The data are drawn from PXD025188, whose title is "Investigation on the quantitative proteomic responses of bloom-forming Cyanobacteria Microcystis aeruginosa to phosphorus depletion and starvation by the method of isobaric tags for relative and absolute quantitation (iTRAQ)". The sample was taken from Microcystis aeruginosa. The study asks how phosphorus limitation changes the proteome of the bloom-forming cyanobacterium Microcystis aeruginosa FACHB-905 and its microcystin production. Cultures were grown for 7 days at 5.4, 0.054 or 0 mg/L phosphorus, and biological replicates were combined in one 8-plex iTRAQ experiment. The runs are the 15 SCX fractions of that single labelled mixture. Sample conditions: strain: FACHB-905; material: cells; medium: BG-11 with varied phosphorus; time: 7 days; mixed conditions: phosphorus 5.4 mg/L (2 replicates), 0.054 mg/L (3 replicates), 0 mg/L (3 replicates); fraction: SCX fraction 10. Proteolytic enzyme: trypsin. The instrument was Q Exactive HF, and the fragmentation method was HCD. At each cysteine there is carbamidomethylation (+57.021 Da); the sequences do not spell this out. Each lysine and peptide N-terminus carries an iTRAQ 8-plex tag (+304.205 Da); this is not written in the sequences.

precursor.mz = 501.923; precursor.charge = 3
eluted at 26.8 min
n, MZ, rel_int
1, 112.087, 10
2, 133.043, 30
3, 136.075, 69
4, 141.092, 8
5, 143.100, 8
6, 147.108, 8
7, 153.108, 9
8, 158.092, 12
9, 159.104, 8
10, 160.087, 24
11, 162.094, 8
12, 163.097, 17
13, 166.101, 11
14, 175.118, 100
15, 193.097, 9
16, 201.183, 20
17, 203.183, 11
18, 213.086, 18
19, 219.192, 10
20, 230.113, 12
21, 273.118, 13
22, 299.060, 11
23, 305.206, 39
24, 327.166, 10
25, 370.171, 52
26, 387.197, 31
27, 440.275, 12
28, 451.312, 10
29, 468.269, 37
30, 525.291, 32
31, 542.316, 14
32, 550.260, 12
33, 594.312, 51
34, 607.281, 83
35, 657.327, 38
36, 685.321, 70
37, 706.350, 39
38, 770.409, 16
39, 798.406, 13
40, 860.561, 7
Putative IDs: {"YGCIVGYPDR": 0.99}
PTMs: only the fixed ones | Intensity explained: 69% | Bonds covered: 8 of 9 | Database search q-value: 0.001 | Measured neutral mass: 1502.747 Da
Identified fragments: 112.09 = Imm-R-NH3; 133.04 = Imm-C(cam); 136.08 = Imm-Y; 158.09 = y1-NH3; 175.12 = y1; 213.09 = int. PD; 273.12 = y2-NH3; 370.17 = y3-NH3; 387.20 = y3; 440.28 = a1; 468.27 = b1; 525.29 = b2; 550.26 = y4; 607.28 = y5; 657.33 = a3; 685.32 = b3; 706.35 = y6; 770.41 = a4; 798.41 = b4